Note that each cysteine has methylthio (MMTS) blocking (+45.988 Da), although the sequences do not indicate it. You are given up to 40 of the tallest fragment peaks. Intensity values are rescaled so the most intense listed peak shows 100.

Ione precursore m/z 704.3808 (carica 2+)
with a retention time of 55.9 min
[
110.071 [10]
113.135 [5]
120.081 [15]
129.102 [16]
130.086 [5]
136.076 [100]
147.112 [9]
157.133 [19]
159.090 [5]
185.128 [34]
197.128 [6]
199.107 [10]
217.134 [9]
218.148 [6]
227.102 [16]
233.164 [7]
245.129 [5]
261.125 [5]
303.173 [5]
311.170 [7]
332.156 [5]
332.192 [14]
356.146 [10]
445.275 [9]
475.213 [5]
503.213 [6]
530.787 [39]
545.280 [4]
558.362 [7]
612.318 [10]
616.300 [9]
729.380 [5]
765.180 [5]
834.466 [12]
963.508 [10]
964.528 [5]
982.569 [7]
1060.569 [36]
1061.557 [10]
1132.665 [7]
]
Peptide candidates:
1. IAYPEEFLINAK [99%]
Mods: none
Formula: C67H102N14O19
Intensity explained: 78%
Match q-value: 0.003
Precursor neutral mass: 1406.747 Da
Stretches of unproven order: I1-A2, E6-F7
Identified fragments:
147.112  y1
218.148  y2
332.192  y3
445.275  y4
558.362  y5
834.466  y7
963.508  y8
1060.569  y9
530.787  y9^2
612.318  y10^2
185.128  b2
129.102  y1-18
130.086  y1-17
157.133  a2
199.107  internal PE-28
227.102  internal PE
356.146  internal PEE
503.213  internal PEEF
616.300  internal PEEFL
729.380  internal PEEFLI
120.081  F immonium
136.076  Y immonium

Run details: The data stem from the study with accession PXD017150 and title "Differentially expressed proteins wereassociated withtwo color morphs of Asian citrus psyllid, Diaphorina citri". The analysed material came from Diaphorina citri. Protein digestion was performed with trypsin. The instrument used was Q Exactive.